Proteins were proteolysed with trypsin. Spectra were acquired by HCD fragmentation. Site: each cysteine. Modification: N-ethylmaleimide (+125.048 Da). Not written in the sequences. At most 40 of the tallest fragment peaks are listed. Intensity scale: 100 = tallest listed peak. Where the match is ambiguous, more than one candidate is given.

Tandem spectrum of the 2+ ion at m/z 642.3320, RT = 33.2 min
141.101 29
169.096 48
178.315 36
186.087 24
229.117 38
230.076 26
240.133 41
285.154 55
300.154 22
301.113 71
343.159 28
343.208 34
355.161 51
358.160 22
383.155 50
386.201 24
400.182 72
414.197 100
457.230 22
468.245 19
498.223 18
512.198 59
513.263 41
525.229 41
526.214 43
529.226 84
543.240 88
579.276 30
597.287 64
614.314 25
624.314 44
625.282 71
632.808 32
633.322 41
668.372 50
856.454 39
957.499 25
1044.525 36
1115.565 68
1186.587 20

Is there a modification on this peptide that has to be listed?
No, none.

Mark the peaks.
343.208 → y3 +APR
668.372 → y6 +PLD
856.454 → y8 +ST
957.499 → y9 +T
1044.525 → y10 +S
1115.565 → y11 +A
1186.587 → y12 +A
169.096 → b2 +PA
240.133 → b3 +A
141.101 → a2
633.322 → p-H2O++
300.154 → internal-LDA

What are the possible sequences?
PAASTSTPLDAPR
Reliability: confident
Not ruled out: nothing close

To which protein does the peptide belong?
BY PROTMAP: gi|472587306|gb|EMS24805.1| DUF625 domain protein [Rhodosporidium toruloides NP11] gi|647401233|emb|CDR47330.1| RHTO0S14e02234g1_1 [Rhodosporidium toruloides] (FGENESH: predicted gene_2.593, A0A0K3C9I4, Rhodotorula toruloides), residues 13 to 25; the same sequence is also encoded elsewhere (other genes: 2).

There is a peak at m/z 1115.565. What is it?
m/z 1115.565 corresponds to y11, i.e. the last 11 residues (ASTSTPLDAPR), charge 1+.

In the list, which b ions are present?
b2 and b3.

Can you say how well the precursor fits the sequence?
Computed m/z 642.3331, giving -1.8 ppm error.